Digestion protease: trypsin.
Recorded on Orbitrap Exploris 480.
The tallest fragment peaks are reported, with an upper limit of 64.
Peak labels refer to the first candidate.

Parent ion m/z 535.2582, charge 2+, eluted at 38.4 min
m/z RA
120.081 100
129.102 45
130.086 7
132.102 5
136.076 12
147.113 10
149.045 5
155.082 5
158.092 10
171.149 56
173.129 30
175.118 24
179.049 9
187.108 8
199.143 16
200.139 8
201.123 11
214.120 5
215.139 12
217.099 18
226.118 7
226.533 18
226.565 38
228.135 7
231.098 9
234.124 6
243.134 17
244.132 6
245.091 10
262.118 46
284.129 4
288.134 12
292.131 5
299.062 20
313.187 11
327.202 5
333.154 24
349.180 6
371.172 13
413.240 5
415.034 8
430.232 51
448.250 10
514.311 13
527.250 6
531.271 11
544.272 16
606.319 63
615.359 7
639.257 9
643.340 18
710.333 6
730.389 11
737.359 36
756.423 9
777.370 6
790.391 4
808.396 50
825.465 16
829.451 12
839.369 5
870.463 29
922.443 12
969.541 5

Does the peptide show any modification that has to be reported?
Modifications to report: none.

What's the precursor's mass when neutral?
The expression (m/z − 1.00728) × 2 evaluates to 1068.502 Da.

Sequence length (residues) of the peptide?
10 residues in total.

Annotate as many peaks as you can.
y1	175.118
y3	349.180
y4	448.250
y6	606.319
y7	737.359
y8	808.396
y9	922.443
b2	262.118
b3	333.154
y1-NH3	158.092
y8-H2O	790.391
b2-NH3	245.091
a2	234.124
Imm-F	120.081

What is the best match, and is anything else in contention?
FNAMASVSSR - 0.99

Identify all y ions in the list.
y1, y3, y4, y6, y7, y8 and y9.

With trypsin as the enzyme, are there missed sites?
No, none.

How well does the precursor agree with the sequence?
Using the theoretical m/z of 535.2584, one obtains an error of -0.4 ppm.